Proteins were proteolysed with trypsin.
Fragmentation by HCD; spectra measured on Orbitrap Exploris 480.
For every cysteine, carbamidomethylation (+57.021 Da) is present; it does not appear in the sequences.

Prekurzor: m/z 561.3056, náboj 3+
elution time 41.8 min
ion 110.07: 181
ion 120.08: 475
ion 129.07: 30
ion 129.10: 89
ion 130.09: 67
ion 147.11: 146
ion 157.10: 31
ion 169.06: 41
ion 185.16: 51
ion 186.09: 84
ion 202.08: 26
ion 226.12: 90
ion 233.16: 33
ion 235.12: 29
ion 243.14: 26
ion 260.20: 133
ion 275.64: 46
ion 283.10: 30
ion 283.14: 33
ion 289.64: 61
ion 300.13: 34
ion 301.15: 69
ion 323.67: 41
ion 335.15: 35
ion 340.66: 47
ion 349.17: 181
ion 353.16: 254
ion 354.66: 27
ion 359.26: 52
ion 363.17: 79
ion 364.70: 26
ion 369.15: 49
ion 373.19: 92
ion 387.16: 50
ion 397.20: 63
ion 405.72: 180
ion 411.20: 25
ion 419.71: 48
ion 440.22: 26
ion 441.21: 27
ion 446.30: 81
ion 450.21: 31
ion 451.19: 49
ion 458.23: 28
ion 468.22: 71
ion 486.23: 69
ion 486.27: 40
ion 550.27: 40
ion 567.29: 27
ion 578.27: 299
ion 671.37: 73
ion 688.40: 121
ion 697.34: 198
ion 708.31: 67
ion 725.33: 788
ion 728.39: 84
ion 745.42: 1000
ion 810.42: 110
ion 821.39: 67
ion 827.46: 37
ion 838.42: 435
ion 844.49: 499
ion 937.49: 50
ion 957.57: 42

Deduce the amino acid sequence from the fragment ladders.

Precursor at m/z 561.3056 and 3+, hence neutral mass 1680.895 Da.

y series, read from the C-terminus, beginning at water plus a proton (19.018):
y1 147.11: +128.09 = K
y2 260.20: +113.09 = L/I
y3 359.26: +99.06 = V
y4 446.30: +87.04 = S
y6 688.40: +242.10 = a mass that would fit N + Q
y7 745.42: +57.02 = G
y8 844.49: +99.07 = V
y9 957.57: +113.08 = L/I
From the final y ion to the whole peptide (MH+): 724.33 = a stretch that the mass alone does not identify

b series from the N-terminal end, starting value H+ (1.007):
b 353.16: +352.15 = a stretch that the mass alone does not identify
b 450.21: +97.05 = P
b 578.27: +128.06 = Q
b 725.33: +147.06 = F
b 838.42: +113.09 = L/I
b 937.49: +99.07 = V

That gives [352.15 Da]PQFLVG[242.10 Da]SVLK; these steps do not settle the rest. L = Leu or Ile.

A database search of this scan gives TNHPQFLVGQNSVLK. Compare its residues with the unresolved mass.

Gap 352.15 -> TNH (352.150)
Gap 242.10 -> QN (242.102)
Its calculated mass is 1680.895 Da, and the precursor gives 1680.895.

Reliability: 99%
Interpreted peaks:
147.11 y(1) +K
260.20 y(2) +L
359.26 y(3) +V
446.30 y(4) +S
688.40 y(6) +QN
745.42 y(7) +G
844.49 y(8) +V
957.57 y(9) +L
353.16 b(3) +TNH
450.21 b(4) +P
578.27 b(5) +Q
289.64 b(5)++
725.33 b(6) +F
363.17 b(6)++
838.42 b(7) +L
419.71 b(7)++
937.49 b(8) +V
129.10 y(1)-H2O
130.09 y(1)-NH3
671.37 y(6)-NH3
728.39 y(7)-NH3
364.70 y(7)-NH3++
827.46 y(8)-NH3
335.15 b(3)-H2O
708.31 b(6)-NH3
354.66 b(6)-NH3++
821.39 b(7)-NH3
411.20 b(7)-NH3++
697.34 a(6)
810.42 a(7)
157.10 VG internal
186.09 GQ internal
202.08 NS internal
226.12 PQ internal
235.12 HP internal
283.14 NSV-H2O internal
300.13 GQN internal
301.15 NSV internal
373.19 PQF internal
387.16 GQNS internal
486.27 PQFL internal
110.07 immonium H
120.08 immonium F